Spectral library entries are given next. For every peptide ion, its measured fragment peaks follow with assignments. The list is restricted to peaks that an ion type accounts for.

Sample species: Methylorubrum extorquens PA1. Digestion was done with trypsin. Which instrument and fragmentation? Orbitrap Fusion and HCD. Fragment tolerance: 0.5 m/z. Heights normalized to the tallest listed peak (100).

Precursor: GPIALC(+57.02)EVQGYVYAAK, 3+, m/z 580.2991
  (452.3, 100) "y4 or b5"
  (771.5, 95) "y7"
  (772.5, 61) "y7 iso1"
  (741.5, 61) "b7"
  (136.2, 60) "immonium Y"
  (551.3, 49) "y5"
  (899.5, 46) "y8"
  (129.1, 36) "y1-H2O"
  (742.4, 29) "b7 iso1"
  (339.2, 28) "b4"
  (289.2, 23) "y3"
  (155.1, 23) "b2"
  (612.4, 19) "b6"
  (450.3, 17) "y8²⁺"
  (218.1, 14) "y2"
  (714.4, 14) "y6"
  (240.2, 11) "a3"
Assignment confidence: very strong, 99%

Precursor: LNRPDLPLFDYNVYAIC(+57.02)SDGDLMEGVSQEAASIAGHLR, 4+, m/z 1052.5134
  (1152.4, 100) "y22²⁺ or y11"
  (779.6, 79) "b13²⁺"
  (1326.0, 51) "y25²⁺"
  (1072.3, 42) "y21²⁺"
  (1028.8, 40) "y20²⁺"
  (709.5, 36) "b6"
  (1244.3, 34) "y24²⁺"
  (460.4, 31) "b8²⁺"
  (861.4, 30) "b14²⁺"
  (730.1, 23) "b12²⁺"
  (482.4, 23) "y4"
  (673.1, 22) "b11²⁺"
  (896.7, 21) "b15²⁺"
  (553.3, 20) "y5"
  (136.2, 20) "immonium Y"
  (1208.8, 20) "y23²⁺"
  (1239.7, 19) "y12"
  (1153.7, 17) "b20-H2O²⁺ or a10"
  (824.6, 15) "y8"
  (942.8, 14) "y18²⁺"
  (971.2, 14) "y19²⁺"
  (1066.7, 13) "b9"
  (710.5, 12) "b6 iso1"
  (648.4, 11) "y6-H2O"
  (919.6, 10) "b8"
  (596.4, 10) "b5"
  (404.0, 9) "b7²⁺"
  (895.6, 9) "y9"
  (753.5, 9) "y7"
  (120.2, 8) "immonium F"
  (384.2, 8) "b3"
  (211.2, 8) "b2-NH3"
  (1526.1, 8) "y15 iso1"
  (877.5, 8) "y9-H2O"
  (1525.0, 7) "y15"
  (1024.6, 7) "y10"
  (213.2, 7) "y3²⁺"
Assignment confidence: very strong, 99%

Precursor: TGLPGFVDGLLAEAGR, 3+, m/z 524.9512
  (503.3, 100) "y5"
  (432.3, 54) "y4"
  (616.3, 54) "y6"
  (303.1, 37) "y3"
  (504.3, 16) "y5 iso1"
  (651.5, 16) "y13²⁺"
  (573.3, 15) "b6"
  (786.6, 15) "y8"
  (901.5, 15) "y9"
  (617.4, 14) "y6 iso1"
  (844.5, 14) "b9"
  (232.2, 12) "y2"
  (957.6, 12) "b10"
  (120.2, 10) "immonium F"
  (159.0, 10) "b2"
  (519.3, 9) "precursor-H2O³⁺"
  (175.2, 7) "y1"
  (433.3, 7) "y4 iso1"
  (157.2, 6) "y1-H2O"
  (826.5, 6) "b9-H2O"
  (426.3, 5) "b5"
  (939.5, 5) "b10-H2O"
  (215.2, 4) "y2-NH3"
  (902.5, 4) "y9 iso1"
  (827.5, 4) "b9-H2O iso1"
  (285.2, 3) "y3-H2O"
  (1204.7, 3) "y12"
  (845.5, 3) "b9 iso1"
  (672.3, 3) "b7"
Assignment confidence: very strong, 99%

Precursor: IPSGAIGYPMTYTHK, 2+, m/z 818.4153
  (877.5, 100) "y7"
  (1097.6, 67) "y9"
  (762.0, 65) "y14²⁺"
  (426.3, 63) "b5"
  (398.2, 36) "a5"
  (1210.7, 28) "y10"
  (1040.6, 23) "y8"
  (284.1, 22) "y2"
  (511.4, 21) "a6"
  (809.4, 18) "precursor-H2O²⁺"
  (266.1, 17) "y2-H2O"
  (759.6, 17) "b8"
  (1425.8, 16) "y13"
  (1098.5, 15) "y9 iso1"
  (1338.7, 14) "y12"
  (539.3, 14) "b6"
  (1211.5, 14) "y10 iso1"
  (549.5, 13) "y9²⁺"
  (649.3, 11) "y5"
  (859.5, 10) "y7-H2O"
  (878.6, 9) "y7 iso1"
  (147.1, 9) "y1"
  (596.4, 7) "b7"
  (548.5, 7) "y4"
  (327.3, 6) "a4"
  (130.3, 5) "y1-NH3"
  (136.3, 5) "immonium Y"
  (1334.8, 5) "b13-H2O"
Assignment confidence: very strong, 99%

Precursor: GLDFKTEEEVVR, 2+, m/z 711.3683
  (861.4, 100) "y7"
  (989.7, 65) "y8"
  (568.7, 61) "y9²⁺"
  (286.2, 40) "b3"
  (495.4, 39) "y8²⁺"
  (702.5, 35) "precursor-H2O²⁺"
  (760.4, 30) "y6"
  (626.4, 30) "y10²⁺"
  (405.2, 19) "a4"
  (143.2, 18) "a2"
  (990.6, 18) "y8 iso1"
  (631.4, 17) "y5"
  (761.5, 16) "y6 iso1"
  (433.3, 15) "b4"
  (662.4, 14) "b6"
  (175.1, 14) "y1"
  (774.4, 13) "b7-NH3"
  (862.5, 13) "y7 iso1"
  (157.2, 12) "y1-H2O"
  (171.2, 12) "b2"
  (502.5, 9) "y4"
  (373.3, 8) "y3"
  (773.4, 7) "b7-H2O"
  (120.2, 7) "immonium F"
Assignment confidence: very strong, 99%

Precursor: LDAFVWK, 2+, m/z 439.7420
  (333.1, 100) "y2"
  (229.1, 66) "b2"
  (650.4, 62) "y5"
  (201.1, 62) "a2"
  (765.5, 43) "y6"
  (432.3, 34) "y3"
  (159.1, 25) "immonium W"
  (316.1, 24) "y2-NH3"
  (651.3, 21) "y5 iso1"
  (147.2, 19) "y1"
  (579.4, 17) "y4"
  (766.5, 16) "y6 iso1"
  (129.2, 14) "y1-H2O"
  (120.2, 10) "immonium F"
  (315.1, 9) "y2-H2O"
  (300.1, 8) "b3"
  (580.3, 5) "y4 iso1"
  (282.2, 3) "b3-H2O"
Assignment confidence: very strong, 99%